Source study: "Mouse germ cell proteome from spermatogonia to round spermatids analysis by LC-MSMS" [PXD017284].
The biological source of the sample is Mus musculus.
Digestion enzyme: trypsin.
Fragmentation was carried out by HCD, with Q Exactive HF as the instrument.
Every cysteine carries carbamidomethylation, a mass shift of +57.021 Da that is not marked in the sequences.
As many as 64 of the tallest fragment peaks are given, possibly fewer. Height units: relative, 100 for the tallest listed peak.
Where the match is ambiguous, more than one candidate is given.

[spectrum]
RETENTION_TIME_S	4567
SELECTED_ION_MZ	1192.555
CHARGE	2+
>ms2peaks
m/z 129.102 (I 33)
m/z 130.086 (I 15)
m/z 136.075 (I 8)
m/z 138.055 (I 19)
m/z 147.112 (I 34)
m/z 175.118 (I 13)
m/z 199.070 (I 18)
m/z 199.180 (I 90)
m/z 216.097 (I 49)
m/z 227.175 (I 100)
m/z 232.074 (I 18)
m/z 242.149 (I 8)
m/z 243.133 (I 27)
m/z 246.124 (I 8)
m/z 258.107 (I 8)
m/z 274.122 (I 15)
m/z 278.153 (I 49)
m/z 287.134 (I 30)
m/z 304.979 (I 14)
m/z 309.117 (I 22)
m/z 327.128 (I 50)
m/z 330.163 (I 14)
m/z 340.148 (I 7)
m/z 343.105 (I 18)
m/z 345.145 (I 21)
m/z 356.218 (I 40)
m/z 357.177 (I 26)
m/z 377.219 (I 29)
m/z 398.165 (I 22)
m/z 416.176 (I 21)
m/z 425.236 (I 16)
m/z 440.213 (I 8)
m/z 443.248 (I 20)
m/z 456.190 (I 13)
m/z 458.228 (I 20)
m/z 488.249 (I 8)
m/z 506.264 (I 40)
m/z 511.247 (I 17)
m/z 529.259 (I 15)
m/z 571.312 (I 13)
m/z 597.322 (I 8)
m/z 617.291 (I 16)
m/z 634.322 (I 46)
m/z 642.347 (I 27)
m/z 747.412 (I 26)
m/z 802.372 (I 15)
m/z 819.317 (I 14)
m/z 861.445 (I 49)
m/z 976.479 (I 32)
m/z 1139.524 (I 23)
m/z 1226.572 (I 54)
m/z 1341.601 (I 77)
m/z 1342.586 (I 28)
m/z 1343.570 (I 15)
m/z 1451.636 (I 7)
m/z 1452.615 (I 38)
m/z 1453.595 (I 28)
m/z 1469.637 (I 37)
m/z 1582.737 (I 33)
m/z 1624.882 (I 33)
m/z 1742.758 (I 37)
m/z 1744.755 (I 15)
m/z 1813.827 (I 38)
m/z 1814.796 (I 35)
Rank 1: LLESQACLQDSYDNLQEVMK
Probability: 0.99
Modified residues: only the fixed ones
Cleavages seen: 18 of 19
Neutral mass: 2383.095 Da
Peak annotations: 147.11 (y1), 278.15 (y2), 377.22 (y3), 506.26 (y4), 634.32 (y5), 747.41 (y6), 861.45 (y7), 976.48 (y8), 1139.52 (y9), 1226.57 (y10), 1341.60 (y11), 1469.64 (y12), 1582.74 (y13), 1742.76 (y14), 1813.83 (y15), 227.18 (b2), 356.22 (b3), 443.25 (b4), 571.31 (b5), 642.35 (b6), 802.37 (b7), 129.10 (y1-H2O), 130.09 (y1-NH3), 488.25 (y4-H2O), 617.29 (y5-NH3), 1451.64 (y12-H2O), 1452.62 (y12-NH3), 425.24 (b4-H2O), 199.18 (a2), 216.10 (int(SQ)), 232.07 (int(AC)), 242.15 (int(LQ)), 243.13 (int(LE)), 246.12 (int(CL-CO)), 258.11 (int(QE)), 274.12 (int(CL)), 287.13 (int(SQA)), 330.16 (int(LES)), 357.18 (int(LQD)), 416.18 (int(ESQA)), 136.08 (imm Y)